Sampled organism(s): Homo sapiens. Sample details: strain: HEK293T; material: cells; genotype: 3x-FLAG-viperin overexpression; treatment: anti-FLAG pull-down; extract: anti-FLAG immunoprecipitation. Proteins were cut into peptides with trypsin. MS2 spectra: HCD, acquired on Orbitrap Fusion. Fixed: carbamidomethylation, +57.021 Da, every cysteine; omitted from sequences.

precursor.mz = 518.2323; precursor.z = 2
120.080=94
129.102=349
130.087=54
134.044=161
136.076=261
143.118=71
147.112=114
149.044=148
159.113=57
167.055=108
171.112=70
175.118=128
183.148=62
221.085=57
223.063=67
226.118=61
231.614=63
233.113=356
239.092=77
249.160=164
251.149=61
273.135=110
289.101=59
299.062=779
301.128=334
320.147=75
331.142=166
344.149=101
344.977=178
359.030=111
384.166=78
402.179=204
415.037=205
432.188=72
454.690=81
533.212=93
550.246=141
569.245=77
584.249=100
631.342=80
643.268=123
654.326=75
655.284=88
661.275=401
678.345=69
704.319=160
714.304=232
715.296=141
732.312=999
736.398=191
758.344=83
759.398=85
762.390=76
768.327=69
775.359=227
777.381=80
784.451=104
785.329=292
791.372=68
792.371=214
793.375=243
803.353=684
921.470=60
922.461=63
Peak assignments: y1+ = 134.044 | y2+ = 233.113 | b2+ = 301.128 | b3+ = 402.179 | b4+ = 533.212 | b5+ = 661.275 | b5++ = 331.142 | b6+ = 732.312 | b7+ = 803.353 | b3-H2O+ = 384.166 | b5-H2O+ = 643.268 | b6-H2O+ = 714.304 | b6-NH3+ = 715.296 | b7-H2O+ = 785.329 | a2+ = 273.135 | a6+ = 704.319 | a7+ = 775.359 | int. AV-CO = 143.118 | int. AV = 171.112 | int. TMQA = 432.188 | Imm-Y = 136.076
Suggested sequence: YHTMQAAVD
Probability: 0.98
Modifications: none
Monoisotopic mass: 1034.4491 Da
Precursor mass error: +0.9 ppm
Intensity explained: 50%
Species: Homo sapiens
Termini: one end was not made by the enzyme